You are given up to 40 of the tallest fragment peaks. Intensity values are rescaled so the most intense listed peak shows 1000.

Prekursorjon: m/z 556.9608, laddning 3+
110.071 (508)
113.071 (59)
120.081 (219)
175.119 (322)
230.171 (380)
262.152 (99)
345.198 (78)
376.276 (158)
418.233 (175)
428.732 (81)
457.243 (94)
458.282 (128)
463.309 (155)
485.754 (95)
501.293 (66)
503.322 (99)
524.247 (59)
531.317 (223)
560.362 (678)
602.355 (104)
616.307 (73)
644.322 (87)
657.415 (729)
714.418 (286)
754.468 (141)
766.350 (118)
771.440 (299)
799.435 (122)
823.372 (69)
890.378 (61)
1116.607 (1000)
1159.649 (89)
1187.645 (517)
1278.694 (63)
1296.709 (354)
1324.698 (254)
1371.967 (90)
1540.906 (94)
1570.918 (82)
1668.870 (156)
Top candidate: [+229.1629]-DLPMNPRPQESR (prob. 90%)
PTMs: a TMT 6/10/11-plex tag on the N-terminus | Molecular formula: C67[13C]4H118N21[15N]O22S | Precursor error: -0.6 ppm | Protein match: Serine/threonine-protein kinase MRCK alpha (CDC42BPA, Q5VT25) | Precursor neutral mass: 1667.861 Da | Stretches of unproven order: P3-R7, P8-Q9
Fragment ions:
| m/z | ion |
|---|---|
| 175.119 | y1 |
| 230.171 | whole tag |
| 262.152 | y2 |
| 345.198 | b1 |
| 458.282 | b2 |
| 616.307 | y5 |
| 1278.694 | b9 |
| 1668.870 | precursor |

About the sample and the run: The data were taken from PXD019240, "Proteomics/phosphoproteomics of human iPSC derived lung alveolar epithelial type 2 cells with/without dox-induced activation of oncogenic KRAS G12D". The biological source of the sample is Homo sapiens. Protease used: trypsin. Which instrument? Q Exactive HF-X. Note that fragments of known charge are reported as if singly charged.